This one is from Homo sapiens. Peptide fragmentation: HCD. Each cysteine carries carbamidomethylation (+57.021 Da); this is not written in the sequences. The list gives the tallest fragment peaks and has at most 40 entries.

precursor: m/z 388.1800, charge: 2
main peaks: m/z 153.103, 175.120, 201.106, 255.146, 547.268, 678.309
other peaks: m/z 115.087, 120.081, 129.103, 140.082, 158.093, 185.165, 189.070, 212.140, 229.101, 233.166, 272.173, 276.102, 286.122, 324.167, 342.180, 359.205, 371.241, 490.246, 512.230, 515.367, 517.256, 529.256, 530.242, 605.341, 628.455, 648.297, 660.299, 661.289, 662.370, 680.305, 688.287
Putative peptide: PMGMSPR
P(correct): 90%
Calculated monoisotopic mass: 774.3517 Da; Mass error: -8.0 ppm; Backbone bonds with an ion: 6 of 6; Order not fixed by the main ion series: none
Fragment matches:
* 158.093 = y1-NH3
* 175.120 = y1
* 189.070 = int(MG)
* 201.106 = a2
* 229.101 = b2
* 255.146 = y2-NH3
* 272.173 = y2
* 276.102 = int(GMS)
* 286.122 = b3
* 342.180 = y3-NH3
* 359.205 = y3
* 490.246 = y4
* 529.256 = y5-H2O
* 530.242 = y5-NH3
* 547.268 = y5
* 660.299 = y6-H2O
* 678.309 = y6